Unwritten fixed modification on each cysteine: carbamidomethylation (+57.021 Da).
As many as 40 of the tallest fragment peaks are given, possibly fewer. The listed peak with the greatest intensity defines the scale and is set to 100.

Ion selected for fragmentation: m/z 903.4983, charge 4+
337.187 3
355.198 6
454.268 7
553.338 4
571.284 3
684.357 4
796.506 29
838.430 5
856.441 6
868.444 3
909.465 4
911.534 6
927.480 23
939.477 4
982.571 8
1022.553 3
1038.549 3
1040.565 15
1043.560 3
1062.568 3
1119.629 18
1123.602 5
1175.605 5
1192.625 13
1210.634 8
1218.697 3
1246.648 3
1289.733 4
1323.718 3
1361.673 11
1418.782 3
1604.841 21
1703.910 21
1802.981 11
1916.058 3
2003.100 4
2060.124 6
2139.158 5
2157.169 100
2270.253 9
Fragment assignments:
y8: 796.506
y9: 911.534
y10: 982.571
y11: 1119.629
y12: 1218.697
y13: 1289.733
y14: 1418.782
y16: 1604.841
y17: 1703.910
y18: 1802.981
y19: 1916.058
y20: 2003.100
y21: 2060.124
y22: 2157.169
y23: 2270.253
b6: 684.357
b8: 856.441
b9: 927.480
b10: 1040.565
y22-18: 2139.158
b8-18: 838.430
b9-18: 909.465
b10-18: 1022.553
b11-18: 1123.602
b12-18: 1210.634
b13-18: 1323.718
LPGS internal: 355.198
PGSLV internal: 454.268
PGSLVV internal: 553.338
Interpretation: LAEEQLTAALTSLLPGSLVVGEEAVHADPAVLGALR
Conf.: firm
Modifications: none
Elemental formula: C160H268N42O52
Monoisotopic mass: 3609.9618 Da
Mass error: +0.6 ppm
Backbone bonds with an ion: 19 of 35
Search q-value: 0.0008
Taxon: Streptomyces rimosus

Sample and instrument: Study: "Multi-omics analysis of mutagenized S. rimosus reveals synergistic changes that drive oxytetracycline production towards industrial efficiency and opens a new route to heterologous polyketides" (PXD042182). Sample origin: Streptomyces rimosus subsp. rimosus. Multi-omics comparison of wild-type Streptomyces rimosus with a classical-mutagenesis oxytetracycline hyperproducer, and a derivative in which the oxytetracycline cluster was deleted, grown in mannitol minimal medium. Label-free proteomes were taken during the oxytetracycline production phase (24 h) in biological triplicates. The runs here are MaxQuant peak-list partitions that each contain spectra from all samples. Conditions of this sample: material: cells. The digesting enzyme was trypsin. Analysis was carried out on Q Exactive HF. These are deconvoluted peaks, so an ion of higher charge, the precursor included, can appear at its 1+ m/z.